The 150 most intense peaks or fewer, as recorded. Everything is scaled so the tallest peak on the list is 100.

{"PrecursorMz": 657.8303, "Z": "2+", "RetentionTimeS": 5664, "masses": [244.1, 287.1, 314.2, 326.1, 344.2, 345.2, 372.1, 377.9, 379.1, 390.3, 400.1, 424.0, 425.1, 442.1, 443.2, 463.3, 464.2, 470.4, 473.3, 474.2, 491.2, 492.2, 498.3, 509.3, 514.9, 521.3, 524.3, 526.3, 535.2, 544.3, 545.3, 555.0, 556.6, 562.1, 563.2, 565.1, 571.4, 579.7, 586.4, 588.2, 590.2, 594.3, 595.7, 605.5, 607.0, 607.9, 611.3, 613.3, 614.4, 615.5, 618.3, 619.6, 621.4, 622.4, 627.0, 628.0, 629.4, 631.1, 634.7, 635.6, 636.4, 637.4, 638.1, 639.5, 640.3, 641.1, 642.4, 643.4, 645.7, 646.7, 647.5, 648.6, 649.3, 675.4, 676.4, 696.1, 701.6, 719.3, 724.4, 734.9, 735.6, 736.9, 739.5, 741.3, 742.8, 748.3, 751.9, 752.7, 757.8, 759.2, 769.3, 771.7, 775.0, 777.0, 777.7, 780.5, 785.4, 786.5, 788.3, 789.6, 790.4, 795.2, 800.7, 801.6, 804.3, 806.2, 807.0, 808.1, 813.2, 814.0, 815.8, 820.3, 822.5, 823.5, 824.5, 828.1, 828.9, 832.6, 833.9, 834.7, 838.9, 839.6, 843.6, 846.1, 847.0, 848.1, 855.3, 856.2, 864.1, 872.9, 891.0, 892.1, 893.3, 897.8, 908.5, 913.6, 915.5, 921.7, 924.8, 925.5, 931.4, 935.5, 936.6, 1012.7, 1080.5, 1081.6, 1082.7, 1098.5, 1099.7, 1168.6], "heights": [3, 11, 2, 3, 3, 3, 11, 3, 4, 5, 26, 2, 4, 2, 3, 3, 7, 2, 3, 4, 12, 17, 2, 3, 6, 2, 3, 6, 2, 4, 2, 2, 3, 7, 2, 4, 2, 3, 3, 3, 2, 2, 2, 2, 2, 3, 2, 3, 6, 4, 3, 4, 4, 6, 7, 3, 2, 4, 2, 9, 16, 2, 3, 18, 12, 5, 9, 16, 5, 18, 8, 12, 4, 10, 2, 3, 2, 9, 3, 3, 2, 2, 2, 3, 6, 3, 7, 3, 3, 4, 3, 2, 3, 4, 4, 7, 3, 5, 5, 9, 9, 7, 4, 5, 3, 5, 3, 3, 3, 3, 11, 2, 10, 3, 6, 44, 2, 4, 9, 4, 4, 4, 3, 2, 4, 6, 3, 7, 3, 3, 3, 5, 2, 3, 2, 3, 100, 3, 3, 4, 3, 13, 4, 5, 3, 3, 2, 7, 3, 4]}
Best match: [Carbamyl]-GADIPVDITDQK, probable, 85% / other, outside chance, 15%
PTMs: carbamylation on the N-terminus
Calculated monoisotopic mass: 1313.6463 Da
Mass error: -0.2 ppm
Intensity explained: 24%
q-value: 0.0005
Protein match: Bifunctional protein PyrR (pyrR, P39765)
Organism: Bacillus subtilis
Observed mass: 1313.646 Da
Order taken from the database: G1-D3, P5-V6, D7-I8, D10-Q11
Ions assigned:
287.1 → b3
372.1 → a4 or y3-H2O
400.1 → b4
474.2 → y4-NH3
491.2 → y4
586.4 → y5-H2O
648.6 → p-H2O(2+)
719.3 → y6
824.5 → b8
915.5 → y8
925.5 → b9
1168.6 → b11

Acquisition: The sample is from Bacillus subtilis subsp. subtilis str. 168. The digestion used trypsin. Precursor fragmentation: CID. MS2 resolution: low (0.5 m/z tolerance).